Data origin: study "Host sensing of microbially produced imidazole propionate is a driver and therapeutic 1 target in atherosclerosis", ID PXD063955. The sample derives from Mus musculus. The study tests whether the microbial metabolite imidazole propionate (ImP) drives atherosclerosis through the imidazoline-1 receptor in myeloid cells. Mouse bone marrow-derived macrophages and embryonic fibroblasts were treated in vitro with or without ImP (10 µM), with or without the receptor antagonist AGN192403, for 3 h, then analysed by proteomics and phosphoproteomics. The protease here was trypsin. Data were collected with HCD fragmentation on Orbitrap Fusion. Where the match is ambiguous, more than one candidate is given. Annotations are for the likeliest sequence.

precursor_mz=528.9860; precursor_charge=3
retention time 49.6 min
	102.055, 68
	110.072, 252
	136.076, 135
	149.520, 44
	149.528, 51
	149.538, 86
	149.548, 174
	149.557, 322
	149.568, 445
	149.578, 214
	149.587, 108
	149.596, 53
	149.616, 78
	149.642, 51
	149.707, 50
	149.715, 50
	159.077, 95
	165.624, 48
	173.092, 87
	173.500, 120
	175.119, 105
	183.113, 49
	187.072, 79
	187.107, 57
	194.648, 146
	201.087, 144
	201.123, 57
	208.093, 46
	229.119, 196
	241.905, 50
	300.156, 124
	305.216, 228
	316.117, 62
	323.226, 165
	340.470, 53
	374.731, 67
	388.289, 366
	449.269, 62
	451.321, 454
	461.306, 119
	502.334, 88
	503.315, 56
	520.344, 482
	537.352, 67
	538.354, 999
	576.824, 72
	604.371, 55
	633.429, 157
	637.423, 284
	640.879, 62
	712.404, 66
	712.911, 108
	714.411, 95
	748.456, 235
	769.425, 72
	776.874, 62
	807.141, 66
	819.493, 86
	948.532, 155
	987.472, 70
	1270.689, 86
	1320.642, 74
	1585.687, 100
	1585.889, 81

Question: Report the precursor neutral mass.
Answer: Applying (m/z − 1.00728) × 3 yields 1583.936 Da.

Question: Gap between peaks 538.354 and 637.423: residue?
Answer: Difference 99.069, in line with valine (V) (residue mass 99.068).

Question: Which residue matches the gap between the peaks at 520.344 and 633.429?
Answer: Subtraction gives 113.085, which matches the residue mass of leucine or isoleucine (L/I) (113.084).

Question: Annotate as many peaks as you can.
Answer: {"y1 +K(+304.21)": 451.321, "y2 +S": 538.354, "y3 +V": 637.423, "b2 +SK(+304.21)": 520.344, "b3 +L": 633.429, "b4 +D": 748.456, "b4²⁺": 374.731, "b5 +A": 819.493, "b6 +E": 948.532, "b2-H2O": 502.334, "b2-NH3": 503.315, "internal LDA": 300.156, "internal DAE": 316.117, "imm(E)": 102.055, "intact tag": 305.216}

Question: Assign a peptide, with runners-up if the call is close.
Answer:
#1 SK(+304.21)LDAEVSK(+304.21) (very strong, 99%)

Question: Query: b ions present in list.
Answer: b2, b3, b4, b5 and b6.